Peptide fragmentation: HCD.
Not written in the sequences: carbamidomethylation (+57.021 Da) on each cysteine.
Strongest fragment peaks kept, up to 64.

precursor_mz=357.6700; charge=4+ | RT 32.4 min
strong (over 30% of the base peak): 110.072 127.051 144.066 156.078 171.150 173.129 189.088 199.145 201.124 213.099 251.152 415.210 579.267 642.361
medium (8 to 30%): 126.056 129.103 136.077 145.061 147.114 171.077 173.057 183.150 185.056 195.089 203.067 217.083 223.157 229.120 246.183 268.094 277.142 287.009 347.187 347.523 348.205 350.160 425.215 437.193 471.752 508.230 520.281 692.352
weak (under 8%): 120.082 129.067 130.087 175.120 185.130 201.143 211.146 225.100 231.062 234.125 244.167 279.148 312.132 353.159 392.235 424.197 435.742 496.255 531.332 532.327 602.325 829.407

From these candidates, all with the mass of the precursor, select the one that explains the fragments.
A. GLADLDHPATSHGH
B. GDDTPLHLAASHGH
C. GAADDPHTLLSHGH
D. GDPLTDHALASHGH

The answer is GDDTPLHLAASHGH, option B.

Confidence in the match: 90%
Fragment matches:
- 110.07: immonium H
- 145.06: a2
- 156.08: y1
- 173.06: b2
- 195.09: y2-H2O
- 213.10: y2
- 277.14: y8^3+
- 347.19: y10^3+
- 347.52: y10^3+ 13C
- 348.21: int. PLH
- 350.16: y3
- 353.16: int. ASHG
- 415.21: y8^2+
- 425.22: b8^2+
- 437.19: y4
- 471.75: y9^2+
- 496.26: b10^2+
- 508.23: y5
- 520.28: y10^2+
- 532.33: int. PLHLA
- 579.27: y6
- 692.35: y7
- 829.41: y8